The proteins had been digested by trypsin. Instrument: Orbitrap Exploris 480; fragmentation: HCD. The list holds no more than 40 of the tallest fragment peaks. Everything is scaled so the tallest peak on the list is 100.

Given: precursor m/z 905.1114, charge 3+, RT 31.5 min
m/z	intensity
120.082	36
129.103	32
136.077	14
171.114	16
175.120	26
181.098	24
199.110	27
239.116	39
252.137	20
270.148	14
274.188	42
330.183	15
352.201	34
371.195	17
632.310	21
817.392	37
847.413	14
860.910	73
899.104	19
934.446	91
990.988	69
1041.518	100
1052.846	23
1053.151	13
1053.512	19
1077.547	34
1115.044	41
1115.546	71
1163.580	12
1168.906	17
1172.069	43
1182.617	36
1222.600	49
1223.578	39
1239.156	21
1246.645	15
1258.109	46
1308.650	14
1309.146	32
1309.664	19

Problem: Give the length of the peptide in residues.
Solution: 26 residues long.

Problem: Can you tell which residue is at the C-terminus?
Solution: Arginine, symbol R.

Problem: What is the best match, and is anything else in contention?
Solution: PTATNFTLFSGGAQGAEAEFGRQAER
Estimated confidence: 99%
Not ruled out: none

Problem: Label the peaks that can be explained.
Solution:
120.082,imm. F
171.114,a2
175.120,y1
181.098,b2-H2O
199.110,b2
252.137,y4++
270.148,b3
330.183,y5++
371.195,b4
632.310,b6
817.392,y16++
860.910,y17++
899.104,prec-H2O+++
934.446,y18++
990.988,y19++
1041.518,y20++
1115.044,y21++
1115.546,y21++ M+1
1172.069,y22++
1222.600,y23++
1258.109,y24++
1308.650,y25++
1309.146,y25++ M+1

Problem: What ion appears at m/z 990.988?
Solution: At m/z 990.988 the ion is y19++, which denotes the last 19 residues (LFSGGAQGAEAEFGRQAER), charge 2+.

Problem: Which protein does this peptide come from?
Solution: Uncharacterized protein (C3Y92_16525, A0A4P6HRC0, Solidesulfovibrio carbinolicus), residues 2 to 27.

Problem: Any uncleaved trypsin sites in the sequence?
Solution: n = 1; after R22.

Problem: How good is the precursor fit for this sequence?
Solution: Theory gives m/z 905.1037; the error is then +8.5 ppm.